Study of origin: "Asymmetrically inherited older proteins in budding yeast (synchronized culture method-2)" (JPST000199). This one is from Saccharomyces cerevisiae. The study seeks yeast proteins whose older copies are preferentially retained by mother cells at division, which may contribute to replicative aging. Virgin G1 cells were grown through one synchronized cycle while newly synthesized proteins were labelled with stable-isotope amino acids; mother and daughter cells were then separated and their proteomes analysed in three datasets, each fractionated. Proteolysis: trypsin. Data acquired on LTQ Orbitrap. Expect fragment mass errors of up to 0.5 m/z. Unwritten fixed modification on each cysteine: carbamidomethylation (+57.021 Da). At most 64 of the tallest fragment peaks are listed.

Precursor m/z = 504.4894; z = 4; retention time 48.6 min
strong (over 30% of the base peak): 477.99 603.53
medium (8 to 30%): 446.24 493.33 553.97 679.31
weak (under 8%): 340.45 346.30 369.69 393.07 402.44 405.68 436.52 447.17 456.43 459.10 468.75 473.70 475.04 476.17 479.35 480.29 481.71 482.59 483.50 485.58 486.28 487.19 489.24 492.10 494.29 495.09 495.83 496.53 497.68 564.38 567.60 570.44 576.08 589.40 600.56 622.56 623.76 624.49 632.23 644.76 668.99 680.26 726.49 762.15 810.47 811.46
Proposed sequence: DHIAAGGKPVCVMDAWCK
Confidence: 99%
PTMs: only the fixed ones
Molecular formula: C86H135N25O25S3
Precursor mass error: +3.1 ppm
Source protein: C-22 sterol desaturase ERG5 (ERG5, P54781)
Protein's organism: Saccharomyces cerevisiae
Precursor neutral mass: 2013.928 Da
Residues the ladder does not order: D1-C11, W16-K18
What each peak is:
603.53,b12 2+
679.31,y5
553.97,b11 2+
446.24,b13 3+ or y7-H2O 2+
493.33,y3
810.47,y6
564.38,y4
668.99,b13 2+
762.15,b15 2+
680.26,y5 iso1
811.46,y6 iso1
494.29,y3 iso1